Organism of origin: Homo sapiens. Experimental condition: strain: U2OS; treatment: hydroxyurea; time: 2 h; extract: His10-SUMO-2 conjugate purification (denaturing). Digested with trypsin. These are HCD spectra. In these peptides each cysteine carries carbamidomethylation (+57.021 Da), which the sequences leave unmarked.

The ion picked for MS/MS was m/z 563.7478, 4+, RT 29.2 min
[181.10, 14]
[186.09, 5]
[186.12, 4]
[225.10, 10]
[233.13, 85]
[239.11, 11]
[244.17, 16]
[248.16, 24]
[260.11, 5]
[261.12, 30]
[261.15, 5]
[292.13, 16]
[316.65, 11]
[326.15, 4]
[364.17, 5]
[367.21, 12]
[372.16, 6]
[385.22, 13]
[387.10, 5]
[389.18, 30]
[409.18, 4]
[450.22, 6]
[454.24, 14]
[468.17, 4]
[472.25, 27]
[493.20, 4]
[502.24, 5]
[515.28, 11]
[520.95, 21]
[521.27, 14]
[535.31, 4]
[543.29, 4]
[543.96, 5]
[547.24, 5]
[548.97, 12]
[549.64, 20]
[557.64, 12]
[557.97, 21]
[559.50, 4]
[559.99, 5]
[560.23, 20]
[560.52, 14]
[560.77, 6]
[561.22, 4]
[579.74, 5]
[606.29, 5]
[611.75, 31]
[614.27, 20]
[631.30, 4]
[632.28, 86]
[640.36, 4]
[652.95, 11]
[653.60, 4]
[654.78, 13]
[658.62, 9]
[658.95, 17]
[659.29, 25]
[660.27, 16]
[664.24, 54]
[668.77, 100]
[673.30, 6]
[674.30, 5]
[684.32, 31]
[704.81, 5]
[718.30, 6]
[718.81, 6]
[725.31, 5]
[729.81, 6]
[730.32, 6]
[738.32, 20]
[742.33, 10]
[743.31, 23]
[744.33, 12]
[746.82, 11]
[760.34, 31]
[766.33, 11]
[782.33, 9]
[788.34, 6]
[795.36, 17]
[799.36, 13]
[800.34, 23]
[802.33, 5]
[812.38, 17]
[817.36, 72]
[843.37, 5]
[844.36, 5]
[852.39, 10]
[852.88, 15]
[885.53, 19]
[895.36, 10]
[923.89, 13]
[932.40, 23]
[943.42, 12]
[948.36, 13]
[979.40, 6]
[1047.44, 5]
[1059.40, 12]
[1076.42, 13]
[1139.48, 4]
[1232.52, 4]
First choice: PYQCDICRENVGQCSHTK
Estimated confidence: secure
Modifications: only the fixed ones
Molecular formula: C90H142N30O32S3
Intensity explained: 62%
From protein: Zinc finger protein with KRAB and SCAN domains 5 (ZKSCAN5, Q9Y2L8)
Species: Homo sapiens
Measured neutral mass: 2250.962 Da
Residues whose order the peaks leave open: P1-Y2, C7-R8, T17-K18
Peak identities:
ion	m/z
internal GQ	186.09
internal SH	225.10
a(2)	233.13
internal HT	239.11
y(2)	248.16
b(2)	261.12
internal YQ	292.13
y(5)++	316.65
internal SHT	326.15
y(3)-H2O	367.21
y(3)	385.22
b(3)	389.18
y(7)++	409.18
y(4)-H2O	454.24
y(4)	472.25
b(8)++	547.24
p-NH3++++	559.50
internal CREN	560.23
b(9)++	611.75
y(5)-H2O	614.27
y(5)	632.28
b(10)-NH3++	660.27
b(5)	664.24
b(10)++	668.77
b(11)++	718.30
y(12)-NH3++	729.81
y(12)-NH3++ isotope	730.32
y(12)++	738.32
y(6)-H2O	742.33
y(6)-NH3	743.31
b(12)++	746.82
y(6)	760.34
y(7)-H2O	799.36
y(7)-NH3	800.34
b(13)-NH3++	802.33
y(7)	817.36
y(14)-H2O++	843.37
y(14)++	852.39
y(14)++ isotope	852.88
y(15)-NH3++	923.89
y(15)++	932.40